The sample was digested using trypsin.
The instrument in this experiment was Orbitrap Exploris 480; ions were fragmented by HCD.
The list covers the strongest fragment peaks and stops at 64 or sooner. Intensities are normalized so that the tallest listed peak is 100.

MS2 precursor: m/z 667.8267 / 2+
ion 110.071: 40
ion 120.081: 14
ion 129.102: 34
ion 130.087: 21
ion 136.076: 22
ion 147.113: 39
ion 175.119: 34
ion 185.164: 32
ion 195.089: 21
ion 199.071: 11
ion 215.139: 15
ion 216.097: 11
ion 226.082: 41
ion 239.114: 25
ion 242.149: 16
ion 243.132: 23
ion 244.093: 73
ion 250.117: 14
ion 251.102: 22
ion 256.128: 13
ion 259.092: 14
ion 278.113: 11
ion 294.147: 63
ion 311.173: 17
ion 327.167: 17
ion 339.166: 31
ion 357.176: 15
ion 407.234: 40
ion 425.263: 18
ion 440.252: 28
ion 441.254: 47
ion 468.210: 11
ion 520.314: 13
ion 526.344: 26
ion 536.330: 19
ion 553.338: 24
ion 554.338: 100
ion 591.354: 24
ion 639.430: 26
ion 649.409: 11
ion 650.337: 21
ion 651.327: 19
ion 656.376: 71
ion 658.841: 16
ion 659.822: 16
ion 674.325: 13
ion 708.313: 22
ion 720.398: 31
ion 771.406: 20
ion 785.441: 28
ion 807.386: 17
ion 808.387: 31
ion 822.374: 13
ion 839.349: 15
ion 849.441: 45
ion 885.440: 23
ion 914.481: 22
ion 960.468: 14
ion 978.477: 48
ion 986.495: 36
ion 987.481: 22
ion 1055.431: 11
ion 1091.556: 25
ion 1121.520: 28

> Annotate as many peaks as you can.
147.11  y1
294.15  y2
407.23  y3
520.31  y4
591.35  y5
720.40  y6
849.44  y7
978.48  y8
1091.56  y9
244.09  b2
357.18  b3
129.10  y1-H2O
130.09  y1-NH3
785.44  y7-CH4SO
914.48  y8-CH4SO
960.47  y8-H2O
226.08  b2-H2O
339.17  b3-H2O
468.21  b4-H2O
216.10  a2

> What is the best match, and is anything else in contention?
{"ENLEEEAIIM[Oxidation]K": 0.99}

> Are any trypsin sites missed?
It has none.

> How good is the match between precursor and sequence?
The error is -3.5 ppm, given a calculated m/z of 667.8290.

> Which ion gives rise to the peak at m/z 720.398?
m/z 720.398 is due to y6, that is, the last 6 residues (EAIIMK), charge 1+.

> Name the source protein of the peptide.
NADH dehydrogenase [ubiquinone] 1 alpha subcomplex subunit 13 (Yjefn3, A0ABK0LD16), residues 89 to 99 (not unique: other genes encoding it, 2).